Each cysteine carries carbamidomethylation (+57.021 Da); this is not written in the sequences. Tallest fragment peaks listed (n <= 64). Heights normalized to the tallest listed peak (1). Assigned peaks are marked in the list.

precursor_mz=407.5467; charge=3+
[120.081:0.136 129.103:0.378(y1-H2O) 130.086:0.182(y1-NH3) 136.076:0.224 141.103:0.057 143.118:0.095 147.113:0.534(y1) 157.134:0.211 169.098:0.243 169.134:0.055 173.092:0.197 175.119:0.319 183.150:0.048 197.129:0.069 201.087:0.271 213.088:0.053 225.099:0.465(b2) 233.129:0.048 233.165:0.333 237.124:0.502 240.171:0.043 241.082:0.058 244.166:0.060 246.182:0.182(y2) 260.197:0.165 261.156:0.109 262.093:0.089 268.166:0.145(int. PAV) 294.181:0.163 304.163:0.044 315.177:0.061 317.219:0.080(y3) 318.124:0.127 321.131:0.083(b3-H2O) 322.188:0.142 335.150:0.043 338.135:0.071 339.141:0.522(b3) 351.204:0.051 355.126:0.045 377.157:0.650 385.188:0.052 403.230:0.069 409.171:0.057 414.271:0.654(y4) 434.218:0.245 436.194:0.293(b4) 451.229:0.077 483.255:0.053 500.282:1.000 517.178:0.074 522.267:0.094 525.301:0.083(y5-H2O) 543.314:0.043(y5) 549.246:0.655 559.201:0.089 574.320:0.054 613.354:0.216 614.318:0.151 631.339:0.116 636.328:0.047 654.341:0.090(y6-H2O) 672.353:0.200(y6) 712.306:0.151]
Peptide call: SHNPLEEPAVK
ID confidence: confident
PTMs: none
Theoretical neutral mass: 1219.6197 Da
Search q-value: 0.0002
Protein match: NADP-dependent oxidoreductase domain-containing protein (g.23600, A0A1B6G942)
Position in protein: 14-24

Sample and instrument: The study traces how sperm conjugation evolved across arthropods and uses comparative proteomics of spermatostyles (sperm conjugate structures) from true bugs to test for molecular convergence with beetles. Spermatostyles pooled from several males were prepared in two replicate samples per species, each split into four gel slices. Proteins were cut into peptides with trypsin. The instrument used was Orbitrap Fusion Lumos.